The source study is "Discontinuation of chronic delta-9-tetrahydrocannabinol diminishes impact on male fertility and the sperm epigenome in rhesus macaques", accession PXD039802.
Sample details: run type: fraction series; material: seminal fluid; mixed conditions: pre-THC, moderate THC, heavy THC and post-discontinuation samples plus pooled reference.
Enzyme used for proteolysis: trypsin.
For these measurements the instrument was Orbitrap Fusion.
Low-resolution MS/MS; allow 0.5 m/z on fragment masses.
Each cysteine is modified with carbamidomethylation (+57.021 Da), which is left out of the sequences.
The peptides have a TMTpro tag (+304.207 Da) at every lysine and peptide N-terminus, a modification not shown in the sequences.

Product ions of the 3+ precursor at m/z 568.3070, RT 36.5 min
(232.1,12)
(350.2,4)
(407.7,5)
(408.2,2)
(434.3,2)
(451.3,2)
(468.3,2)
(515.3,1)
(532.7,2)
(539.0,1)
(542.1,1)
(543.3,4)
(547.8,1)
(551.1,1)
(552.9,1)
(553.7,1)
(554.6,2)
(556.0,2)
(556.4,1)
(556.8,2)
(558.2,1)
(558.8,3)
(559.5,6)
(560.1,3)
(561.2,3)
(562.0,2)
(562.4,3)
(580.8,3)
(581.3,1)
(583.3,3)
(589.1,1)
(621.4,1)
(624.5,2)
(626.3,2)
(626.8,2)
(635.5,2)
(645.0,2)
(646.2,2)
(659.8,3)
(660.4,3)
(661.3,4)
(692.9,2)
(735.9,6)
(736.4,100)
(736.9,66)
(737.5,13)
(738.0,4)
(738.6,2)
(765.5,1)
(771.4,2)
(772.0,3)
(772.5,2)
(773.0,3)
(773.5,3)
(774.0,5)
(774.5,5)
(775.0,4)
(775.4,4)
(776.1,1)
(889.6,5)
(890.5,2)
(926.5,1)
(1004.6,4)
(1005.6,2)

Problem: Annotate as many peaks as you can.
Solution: y2 (232.1), y6 2+ (350.2), y7 2+ (407.7), y5 (543.3), b7 2+ (580.8), b3 (661.3), b10 2+ (736.4), b5 (889.6), b5 13C (890.5), b6 (1004.6), b6 13C (1005.6)

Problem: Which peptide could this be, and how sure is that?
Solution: {"EQVVEDRPVDGR": "firm"}

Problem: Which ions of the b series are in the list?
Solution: b3, b5, b6, b7 and b10.